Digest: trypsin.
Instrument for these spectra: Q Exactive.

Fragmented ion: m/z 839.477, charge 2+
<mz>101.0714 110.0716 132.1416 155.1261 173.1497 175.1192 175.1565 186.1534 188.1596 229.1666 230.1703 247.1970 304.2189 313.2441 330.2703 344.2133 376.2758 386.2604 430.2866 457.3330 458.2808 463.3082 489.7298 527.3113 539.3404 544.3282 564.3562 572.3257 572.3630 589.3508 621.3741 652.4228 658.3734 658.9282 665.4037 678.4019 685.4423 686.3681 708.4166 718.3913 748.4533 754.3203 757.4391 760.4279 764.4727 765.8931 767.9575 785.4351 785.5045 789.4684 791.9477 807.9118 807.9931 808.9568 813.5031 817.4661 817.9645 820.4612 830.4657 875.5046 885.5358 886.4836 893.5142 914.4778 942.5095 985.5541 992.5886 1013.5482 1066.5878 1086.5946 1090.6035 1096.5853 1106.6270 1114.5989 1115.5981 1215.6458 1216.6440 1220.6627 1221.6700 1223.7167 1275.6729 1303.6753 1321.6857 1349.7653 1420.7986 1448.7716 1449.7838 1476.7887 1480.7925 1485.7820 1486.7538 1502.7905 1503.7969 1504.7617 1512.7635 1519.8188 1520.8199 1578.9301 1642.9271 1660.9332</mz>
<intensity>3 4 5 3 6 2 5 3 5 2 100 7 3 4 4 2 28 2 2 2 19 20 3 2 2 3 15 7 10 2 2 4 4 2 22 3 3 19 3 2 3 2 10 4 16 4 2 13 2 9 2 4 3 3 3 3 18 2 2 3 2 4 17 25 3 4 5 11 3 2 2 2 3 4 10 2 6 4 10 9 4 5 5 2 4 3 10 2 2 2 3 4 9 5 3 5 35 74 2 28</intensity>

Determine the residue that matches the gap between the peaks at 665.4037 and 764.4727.
Observed difference: 99.0690. Matching residue: valine (V). Residue mass: 99.0684.

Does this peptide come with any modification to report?
Affirmative: a TMT 6/10/11-plex tag on the N-terminus, succinylation on K1 and a TMT 6/10/11-plex tag on K10.

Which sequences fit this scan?
(tmt)-K(succ)NNVEVTTSK(tmt) - probable, 90%

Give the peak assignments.
cleaved tag at 230.1703; y1 at 376.2758; a1 at 430.2866; b1 at 458.2808; y2 at 463.3082; a2 at 544.3282; y3 at 564.3562; b2 at 572.3257; a3 at 658.3734; y4 at 665.4037; b3 at 686.3681; a4 at 757.4391; y5 at 764.4727; b4 at 785.4351; prec-H2O++ at 830.4657; y6-H2O at 875.5046; a5 at 886.4836; y6 at 893.5142; b5 at 914.4778; a6 at 985.5541; y7 at 992.5886; b6 at 1013.5482; a7 at 1086.5946; b7-H2O at 1096.5853; y8 at 1106.6270; b7 at 1114.5989; b8 at 1215.6458; y9 at 1220.6627

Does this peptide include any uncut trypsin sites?
No missed sites.